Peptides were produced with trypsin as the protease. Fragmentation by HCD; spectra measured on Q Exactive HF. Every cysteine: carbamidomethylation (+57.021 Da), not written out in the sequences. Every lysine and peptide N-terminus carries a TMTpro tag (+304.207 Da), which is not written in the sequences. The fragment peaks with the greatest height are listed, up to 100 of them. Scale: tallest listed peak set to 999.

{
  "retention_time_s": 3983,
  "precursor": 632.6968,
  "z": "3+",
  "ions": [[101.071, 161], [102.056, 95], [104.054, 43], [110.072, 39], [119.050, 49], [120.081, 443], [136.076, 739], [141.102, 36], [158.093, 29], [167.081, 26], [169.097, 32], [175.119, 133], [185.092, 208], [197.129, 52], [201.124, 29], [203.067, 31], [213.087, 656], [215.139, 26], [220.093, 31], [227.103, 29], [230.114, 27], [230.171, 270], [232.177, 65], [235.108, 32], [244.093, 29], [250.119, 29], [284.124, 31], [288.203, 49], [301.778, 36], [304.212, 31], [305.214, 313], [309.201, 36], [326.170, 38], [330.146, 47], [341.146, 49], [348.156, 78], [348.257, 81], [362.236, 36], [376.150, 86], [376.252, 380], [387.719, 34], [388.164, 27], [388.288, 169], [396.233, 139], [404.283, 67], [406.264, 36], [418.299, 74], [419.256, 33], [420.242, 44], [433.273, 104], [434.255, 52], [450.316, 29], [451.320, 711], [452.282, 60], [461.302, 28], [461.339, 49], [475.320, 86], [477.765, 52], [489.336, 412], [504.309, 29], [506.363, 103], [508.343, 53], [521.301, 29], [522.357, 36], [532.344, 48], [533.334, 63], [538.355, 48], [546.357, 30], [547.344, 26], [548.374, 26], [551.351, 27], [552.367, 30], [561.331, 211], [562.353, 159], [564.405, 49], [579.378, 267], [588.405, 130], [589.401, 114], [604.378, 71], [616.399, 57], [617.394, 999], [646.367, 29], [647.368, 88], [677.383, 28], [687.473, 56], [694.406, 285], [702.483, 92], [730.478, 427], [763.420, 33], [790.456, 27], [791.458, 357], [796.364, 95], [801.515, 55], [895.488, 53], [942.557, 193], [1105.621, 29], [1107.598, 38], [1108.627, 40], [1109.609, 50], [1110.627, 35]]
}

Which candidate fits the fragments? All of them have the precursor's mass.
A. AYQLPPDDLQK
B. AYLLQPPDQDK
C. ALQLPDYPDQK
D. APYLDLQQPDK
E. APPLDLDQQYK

Final answer: C, ALQLPDYPDQK.

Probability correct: 99%
Matched peaks: 101.071 [imm(Q)]; 136.076 [imm(Y)]; 185.092 [internal PD-CO]; 213.087 [internal PD]; 244.093 [internal DQ]; 305.214 [whole tag]; 326.170 [internal LPD]; 341.146 [internal PDQ]; 348.257 [a1]; 376.150 [internal PDY]; 376.252 [b1]; 387.719 [y4-NH3^2]; 396.233 [y4^2]; 451.320 [y1]; 461.339 [a2]; 477.765 [y5^2]; 489.336 [b2]; 562.353 [y2-NH3]; 579.378 [y2]; 589.401 [a3]; 617.394 [b3]; 677.383 [y3-NH3]; 694.406 [y3]; 702.483 [a4]; 730.478 [b4]; 791.458 [y4]; 942.557 [b6]; 1105.621 [b7]